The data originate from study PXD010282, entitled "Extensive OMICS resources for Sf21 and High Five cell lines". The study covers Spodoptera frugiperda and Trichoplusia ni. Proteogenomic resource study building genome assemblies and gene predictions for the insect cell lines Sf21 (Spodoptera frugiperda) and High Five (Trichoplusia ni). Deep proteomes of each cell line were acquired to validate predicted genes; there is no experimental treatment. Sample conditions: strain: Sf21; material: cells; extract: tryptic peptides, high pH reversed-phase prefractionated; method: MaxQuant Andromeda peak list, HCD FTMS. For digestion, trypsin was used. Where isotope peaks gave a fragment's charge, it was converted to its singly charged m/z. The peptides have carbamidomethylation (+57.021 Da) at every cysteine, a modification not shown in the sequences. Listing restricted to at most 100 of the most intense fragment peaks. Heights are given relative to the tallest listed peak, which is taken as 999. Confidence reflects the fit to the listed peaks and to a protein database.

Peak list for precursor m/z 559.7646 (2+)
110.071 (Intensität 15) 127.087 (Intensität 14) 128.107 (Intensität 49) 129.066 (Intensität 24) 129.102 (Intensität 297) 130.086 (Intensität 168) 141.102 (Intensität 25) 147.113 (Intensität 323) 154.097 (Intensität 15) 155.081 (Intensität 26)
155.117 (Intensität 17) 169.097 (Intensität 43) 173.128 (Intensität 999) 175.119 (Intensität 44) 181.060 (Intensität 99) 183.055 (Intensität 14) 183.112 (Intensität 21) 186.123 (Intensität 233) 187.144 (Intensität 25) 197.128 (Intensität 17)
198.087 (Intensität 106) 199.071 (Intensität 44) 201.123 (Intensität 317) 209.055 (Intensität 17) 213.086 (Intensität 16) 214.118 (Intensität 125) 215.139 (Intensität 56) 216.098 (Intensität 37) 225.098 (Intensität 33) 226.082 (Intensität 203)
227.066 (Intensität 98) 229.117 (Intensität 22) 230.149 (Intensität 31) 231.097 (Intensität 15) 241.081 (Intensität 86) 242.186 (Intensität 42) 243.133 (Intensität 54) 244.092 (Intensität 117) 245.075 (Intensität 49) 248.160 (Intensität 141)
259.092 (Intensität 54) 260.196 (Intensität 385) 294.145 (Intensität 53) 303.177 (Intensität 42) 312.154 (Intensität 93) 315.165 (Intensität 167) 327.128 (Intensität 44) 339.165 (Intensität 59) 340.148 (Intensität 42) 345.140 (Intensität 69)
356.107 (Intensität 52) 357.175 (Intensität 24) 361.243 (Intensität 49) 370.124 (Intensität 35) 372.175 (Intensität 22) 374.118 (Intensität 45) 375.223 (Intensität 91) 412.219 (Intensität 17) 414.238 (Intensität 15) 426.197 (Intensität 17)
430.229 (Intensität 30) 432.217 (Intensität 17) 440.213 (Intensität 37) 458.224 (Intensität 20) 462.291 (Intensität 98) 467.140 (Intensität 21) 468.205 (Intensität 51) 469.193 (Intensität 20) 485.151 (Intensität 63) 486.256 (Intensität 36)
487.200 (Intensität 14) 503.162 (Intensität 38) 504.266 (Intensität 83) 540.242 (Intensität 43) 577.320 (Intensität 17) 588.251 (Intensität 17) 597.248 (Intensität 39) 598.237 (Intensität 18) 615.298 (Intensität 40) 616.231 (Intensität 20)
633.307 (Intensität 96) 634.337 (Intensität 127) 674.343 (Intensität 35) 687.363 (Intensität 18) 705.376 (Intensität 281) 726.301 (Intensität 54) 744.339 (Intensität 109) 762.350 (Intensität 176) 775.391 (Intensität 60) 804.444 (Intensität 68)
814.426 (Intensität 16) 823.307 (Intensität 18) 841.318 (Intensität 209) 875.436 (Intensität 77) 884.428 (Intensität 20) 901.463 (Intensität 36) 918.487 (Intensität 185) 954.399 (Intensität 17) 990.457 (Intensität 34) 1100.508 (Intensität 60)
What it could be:
1. QDIEEEDLK [0.99]
Mods: none | Theoretical neutral mass: 1117.5139 Da | Precursor error: +0.7 ppm | Backbone bonds with an ion: 8 of 8 | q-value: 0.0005 | Neutral mass: 1117.515 Da | Residues the ladder does not order: none
Peaks accounted for: 260.196 -> y2+, 147.113 -> y1+, 129.102 -> y1-H2O+, 841.318 -> b7-H2O+, 226.082 -> b2-H2O+, 762.350 -> y6+, 130.086 -> y1-NH3+, 244.092 -> b2+, 744.339 -> y6-H2O+, 227.066 -> b2-NH3+, 633.307 -> y5+, 375.223 -> y3+, 504.266 -> y4+, 875.436 -> y7+, 339.165 -> b3-H2O+, 356.107 -> int EED-H2O, 468.205 -> b4-H2O+, 374.118 -> int EED, 340.148 -> b3-NH3+, 242.186 -> y2-H2O+, 615.298 -> y5-H2O+, 597.248 -> b5-H2O+, 503.162 -> int EEED, 216.098 -> a2+, 486.256 -> y4-H2O+, 990.457 -> y8+, 357.175 -> b3+, 372.175 -> int IEE, 469.193 -> b4-NH3+, 598.237 -> b5-NH3+, 954.399 -> b8-H2O+, 487.200 -> int DIEE